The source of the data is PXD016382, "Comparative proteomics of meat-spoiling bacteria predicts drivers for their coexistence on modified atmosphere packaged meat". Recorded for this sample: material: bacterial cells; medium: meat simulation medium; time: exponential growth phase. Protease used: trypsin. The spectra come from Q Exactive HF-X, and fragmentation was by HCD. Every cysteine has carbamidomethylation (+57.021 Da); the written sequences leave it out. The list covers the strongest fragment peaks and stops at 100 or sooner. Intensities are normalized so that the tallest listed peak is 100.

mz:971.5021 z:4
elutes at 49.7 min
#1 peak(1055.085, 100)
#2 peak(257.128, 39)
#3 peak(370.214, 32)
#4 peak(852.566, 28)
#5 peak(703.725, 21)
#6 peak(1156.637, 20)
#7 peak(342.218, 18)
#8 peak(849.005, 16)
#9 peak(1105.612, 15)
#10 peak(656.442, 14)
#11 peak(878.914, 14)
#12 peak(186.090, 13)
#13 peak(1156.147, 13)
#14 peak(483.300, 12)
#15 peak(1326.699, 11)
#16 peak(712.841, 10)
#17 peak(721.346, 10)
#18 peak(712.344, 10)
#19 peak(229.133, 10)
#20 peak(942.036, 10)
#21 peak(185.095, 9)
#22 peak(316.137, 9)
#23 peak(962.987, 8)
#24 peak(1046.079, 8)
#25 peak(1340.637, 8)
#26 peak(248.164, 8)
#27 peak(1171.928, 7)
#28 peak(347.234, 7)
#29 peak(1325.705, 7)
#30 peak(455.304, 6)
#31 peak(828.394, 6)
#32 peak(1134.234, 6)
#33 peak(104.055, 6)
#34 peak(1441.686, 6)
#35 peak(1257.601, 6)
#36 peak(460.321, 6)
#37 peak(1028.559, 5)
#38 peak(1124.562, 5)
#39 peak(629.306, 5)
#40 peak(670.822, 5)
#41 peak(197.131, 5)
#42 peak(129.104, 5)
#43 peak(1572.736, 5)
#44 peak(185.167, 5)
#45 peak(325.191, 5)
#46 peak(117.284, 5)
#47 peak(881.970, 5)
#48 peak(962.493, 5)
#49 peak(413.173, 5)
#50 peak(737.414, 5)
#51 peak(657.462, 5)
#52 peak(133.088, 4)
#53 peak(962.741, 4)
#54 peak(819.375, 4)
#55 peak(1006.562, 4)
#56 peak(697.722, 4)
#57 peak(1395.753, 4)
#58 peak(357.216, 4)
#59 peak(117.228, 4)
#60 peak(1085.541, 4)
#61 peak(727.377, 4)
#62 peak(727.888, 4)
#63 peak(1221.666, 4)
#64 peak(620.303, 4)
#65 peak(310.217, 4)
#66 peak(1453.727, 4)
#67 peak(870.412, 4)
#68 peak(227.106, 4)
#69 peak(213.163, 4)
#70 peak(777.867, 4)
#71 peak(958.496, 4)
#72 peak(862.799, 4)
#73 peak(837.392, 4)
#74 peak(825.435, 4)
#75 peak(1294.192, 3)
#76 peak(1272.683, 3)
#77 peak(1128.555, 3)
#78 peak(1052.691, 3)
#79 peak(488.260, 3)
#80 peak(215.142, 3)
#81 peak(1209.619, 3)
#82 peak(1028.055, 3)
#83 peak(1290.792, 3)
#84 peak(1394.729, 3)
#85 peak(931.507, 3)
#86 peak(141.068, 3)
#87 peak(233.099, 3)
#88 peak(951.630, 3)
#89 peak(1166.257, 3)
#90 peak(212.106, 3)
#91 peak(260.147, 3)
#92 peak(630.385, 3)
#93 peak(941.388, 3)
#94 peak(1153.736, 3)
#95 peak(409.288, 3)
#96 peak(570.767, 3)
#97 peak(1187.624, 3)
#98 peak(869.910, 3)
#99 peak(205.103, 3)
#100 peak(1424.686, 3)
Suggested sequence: GGAAIIFADHGNSETMTTPEGEPHTAHTTVPVPVIVTK 99%
Mods: none; Monoisotopic mass: 3881.9258 Da; Mass error: +13.8 ppm; Intensity explained: 72%; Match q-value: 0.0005; Precursor neutral mass: 3881.979 Da
Peaks accounted for: {"248.164": "y2", "347.234": "y3", "460.321": "y4", "656.442": "y6", "852.566": "y8", "951.630": "y9", "1052.691": "y10", "1153.736": "y11", "1290.792": "y12", "849.005": "y16^2", "942.036": "y18^2", "1006.562": "y19^2", "1055.085": "y20^2", "703.725": "y20^3", "1105.612": "y21^2", "737.414": "y21^3", "1156.147": "y22^2", "1221.666": "y23^2", "958.496": "y27^3", "1134.234": "y32^3", "1171.928": "y33^3", "1209.619": "y34^3", "186.090": "b3", "257.128": "b4", "370.214": "b5", "483.300": "b6", "1124.562": "b12", "1340.637": "b14", "670.822": "b14^2", "1441.686": "b15", "721.346": "b15^2", "1572.736": "b16", "837.392": "b17^2", "129.104": "y1-H2O", "1046.079": "y20-H2O^2", "712.344": "b15-H2O^2", "712.841": "b15-NH3^2", "777.867": "b16-H2O^2", "828.394": "b17-H2O^2", "878.914": "b18-H2O^2", "229.133": "a4", "342.218": "a5", "455.304": "a6", "185.167": "int VI-CO", "197.131": "int VP", "205.103": "int TM-CO", "213.163": "int VI", "227.106": "int PE", "233.099": "int TM", "310.217": "int PVI", "409.288": "int VPVI", "413.173": "int PEGE", "104.055": "imm M"}